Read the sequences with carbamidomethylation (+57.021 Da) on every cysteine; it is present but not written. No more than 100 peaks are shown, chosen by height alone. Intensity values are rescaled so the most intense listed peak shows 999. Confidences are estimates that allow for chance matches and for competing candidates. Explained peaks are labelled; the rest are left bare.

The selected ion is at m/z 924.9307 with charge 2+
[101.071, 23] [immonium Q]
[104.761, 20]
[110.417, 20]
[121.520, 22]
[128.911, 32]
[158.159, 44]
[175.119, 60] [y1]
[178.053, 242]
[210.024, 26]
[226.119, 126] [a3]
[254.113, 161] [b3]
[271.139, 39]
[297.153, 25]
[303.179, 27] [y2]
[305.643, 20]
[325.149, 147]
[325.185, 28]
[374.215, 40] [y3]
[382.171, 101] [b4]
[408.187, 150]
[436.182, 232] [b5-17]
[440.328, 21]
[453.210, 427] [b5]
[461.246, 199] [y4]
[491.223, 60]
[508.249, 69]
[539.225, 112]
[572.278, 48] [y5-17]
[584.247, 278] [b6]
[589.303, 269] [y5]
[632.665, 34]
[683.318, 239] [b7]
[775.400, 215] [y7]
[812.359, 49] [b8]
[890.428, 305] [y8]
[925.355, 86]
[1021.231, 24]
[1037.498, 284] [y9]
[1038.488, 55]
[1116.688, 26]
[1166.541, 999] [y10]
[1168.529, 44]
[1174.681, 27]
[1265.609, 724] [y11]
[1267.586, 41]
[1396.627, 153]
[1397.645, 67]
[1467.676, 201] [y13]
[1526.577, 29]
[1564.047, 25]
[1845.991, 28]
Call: N(-nh3)GVQAMVEFDSVQSAQR - possible; else NGVQ(-nh3)AMVEFDSVQSAQR - unlikely
The site of the modification is ambiguous.

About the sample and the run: The material is from Homo sapiens. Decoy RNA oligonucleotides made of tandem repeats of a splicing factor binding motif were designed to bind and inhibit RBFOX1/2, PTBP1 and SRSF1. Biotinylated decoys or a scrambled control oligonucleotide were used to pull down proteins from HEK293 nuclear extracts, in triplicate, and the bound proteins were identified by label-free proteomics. Sample details: strain: HEK293; material: nuclear extract; extract: biotinylated RNA oligonucleotide pull-down. Protease used: trypsin. These spectra were measured on Q Exactive. Fragments with a clear isotope pattern were recalculated as singly charged ions.